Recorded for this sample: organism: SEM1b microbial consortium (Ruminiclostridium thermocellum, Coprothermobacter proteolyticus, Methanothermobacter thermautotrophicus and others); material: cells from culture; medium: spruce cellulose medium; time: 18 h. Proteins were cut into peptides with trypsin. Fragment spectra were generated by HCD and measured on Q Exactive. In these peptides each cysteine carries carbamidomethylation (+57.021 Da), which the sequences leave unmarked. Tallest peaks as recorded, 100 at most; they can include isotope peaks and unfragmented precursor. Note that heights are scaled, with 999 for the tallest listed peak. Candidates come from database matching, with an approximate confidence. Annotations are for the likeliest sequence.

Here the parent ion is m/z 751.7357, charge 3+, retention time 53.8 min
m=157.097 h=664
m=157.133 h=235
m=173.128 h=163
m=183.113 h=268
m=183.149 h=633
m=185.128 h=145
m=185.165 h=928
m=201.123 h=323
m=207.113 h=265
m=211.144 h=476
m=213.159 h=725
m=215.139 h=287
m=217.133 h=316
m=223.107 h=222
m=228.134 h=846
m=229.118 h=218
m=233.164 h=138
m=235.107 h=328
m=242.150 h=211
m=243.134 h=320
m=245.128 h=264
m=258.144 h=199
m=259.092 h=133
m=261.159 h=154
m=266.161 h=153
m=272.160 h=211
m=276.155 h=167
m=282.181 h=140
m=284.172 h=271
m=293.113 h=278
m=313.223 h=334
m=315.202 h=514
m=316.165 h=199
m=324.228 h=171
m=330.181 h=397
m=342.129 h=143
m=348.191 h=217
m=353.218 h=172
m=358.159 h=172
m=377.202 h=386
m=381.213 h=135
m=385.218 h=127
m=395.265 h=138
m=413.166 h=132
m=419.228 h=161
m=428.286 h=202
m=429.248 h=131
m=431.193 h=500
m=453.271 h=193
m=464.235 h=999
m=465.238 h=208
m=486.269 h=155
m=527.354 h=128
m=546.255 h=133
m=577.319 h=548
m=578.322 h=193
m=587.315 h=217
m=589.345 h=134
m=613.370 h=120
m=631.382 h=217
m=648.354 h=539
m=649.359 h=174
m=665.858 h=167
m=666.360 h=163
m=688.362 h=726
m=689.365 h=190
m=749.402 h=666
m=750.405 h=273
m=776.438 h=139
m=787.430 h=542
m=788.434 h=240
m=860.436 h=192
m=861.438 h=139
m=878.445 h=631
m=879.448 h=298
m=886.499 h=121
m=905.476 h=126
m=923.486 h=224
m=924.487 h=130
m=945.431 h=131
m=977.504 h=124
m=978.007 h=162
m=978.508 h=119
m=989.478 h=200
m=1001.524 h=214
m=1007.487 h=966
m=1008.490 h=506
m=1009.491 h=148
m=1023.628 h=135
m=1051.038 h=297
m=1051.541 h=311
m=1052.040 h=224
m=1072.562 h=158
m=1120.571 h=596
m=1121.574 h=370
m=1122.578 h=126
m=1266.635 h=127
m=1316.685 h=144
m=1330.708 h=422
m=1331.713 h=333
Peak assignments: 185.17 [a2]; 213.16 [b2]; 258.14 [y2-H2O]; 272.16 [internal-SLA]; 276.16 [y2]; 316.17 [y6-NH3²⁺]; 324.23 [internal-PLL]; 330.18 [internal-LFS-H2O]; 348.19 [internal-LFS]; 377.20 [y3]; 419.23 [internal-FSLA]; 429.25 [b4-H2O]; 453.27 [internal-EPLL]; 464.24 [y4]; 465.24 [y4 isotope]; 577.32 [y5]; 578.32 [y5 isotope]; 613.37 [b6-H2O]; 631.38 [b6]; 648.35 [y6]; 649.36 [y6 isotope]; 665.86 [y12²⁺]; 666.36 [y12²⁺ isotope]; 749.40 [y7]; 750.41 [y7 isotope]; 776.44 [b7-H2O]; 860.44 [y8-H2O]; 861.44 [y8-H2O isotope]; 878.45 [y8]; 879.45 [y8 isotope]; 905.48 [b8-H2O]; 923.49 [b8]; 924.49 [b8 isotope]; 989.48 [y9-H2O]; 1007.49 [y9]; 1008.49 [y9 isotope]; 1009.49 [y9 2nd isotope]; 1120.57 [y10]; 1121.57 [y10 isotope]; 1122.58 [y10 2nd isotope]; 1330.71 [y12]; 1331.71 [y12 isotope]
Candidates, best first:
  VLFSLAYEPLLEETALSTEK (confidence 0.99)
Formula: C104H165N21O34
Explained intensity: 49%
Bond coverage: 12 of 19
Organism: Coprothermobacter proteolyticus
Precursor neutral mass: 2252.185 Da
Another precursor seems to contribute: VGAIFMVDMAHIAGLVAAGVHPSPVPFADVVTTTTHK (5+, m/z 752.20): 157.10 [b2]; 228.13 [b3]; 284.17 [y2]; 385.22 [y3]; 486.27 [y4]; 587.32 [y5]; 688.36 [y6]; 787.43 [y7]; 886.50 [y8]; 1001.52 [y9]; 1072.56 [y10]; 1316.69 [y12]